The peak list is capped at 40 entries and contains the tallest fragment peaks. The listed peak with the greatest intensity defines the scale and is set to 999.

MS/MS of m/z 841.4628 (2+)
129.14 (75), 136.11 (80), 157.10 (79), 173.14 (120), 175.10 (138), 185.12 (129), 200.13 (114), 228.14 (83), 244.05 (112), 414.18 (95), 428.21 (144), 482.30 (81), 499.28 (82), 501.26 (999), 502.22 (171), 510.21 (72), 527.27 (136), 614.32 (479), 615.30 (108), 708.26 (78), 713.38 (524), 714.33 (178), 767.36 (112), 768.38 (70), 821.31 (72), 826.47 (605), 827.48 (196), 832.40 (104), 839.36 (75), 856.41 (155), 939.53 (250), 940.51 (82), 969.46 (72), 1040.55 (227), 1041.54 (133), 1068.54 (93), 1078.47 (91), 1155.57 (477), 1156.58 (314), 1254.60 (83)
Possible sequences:
#1 LAENVDTLIVIPNDR (confidence 0.99)
Mass error: +3.8 ppm
Bond coverage: 10 of 14
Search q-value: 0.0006
Order taken from the database: L1-A2, E3-N4, P12-D14
Peak annotations:
- 175.10: y1
- 185.12: b2
- 428.21: b4
- 499.28: a5
- 501.26: y4
- 502.22: y4 iso1
- 510.21: b5-NH3
- 527.27: b5
- 614.32: y5
- 615.30: y5 iso1
- 713.38: y6
- 714.33: y6 iso1
- 826.47: y7
- 827.48: y7 iso1
- 832.40: p-H2O^2
- 839.36: b8-NH3
- 856.41: b8
- 939.53: y8
- 940.51: y8 iso1
- 969.46: b9
- 1040.55: y9
- 1041.54: y9 iso1
- 1068.54: b10
- 1155.57: y10
- 1156.58: y10 iso1
- 1254.60: y11

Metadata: Experimental condition: organism: marine plankton community; material: filtered near-surface seawater particles. The protease here was trypsin. MS used: Orbitrap Fusion. Expect fragment mass errors of up to 0.5 m/z.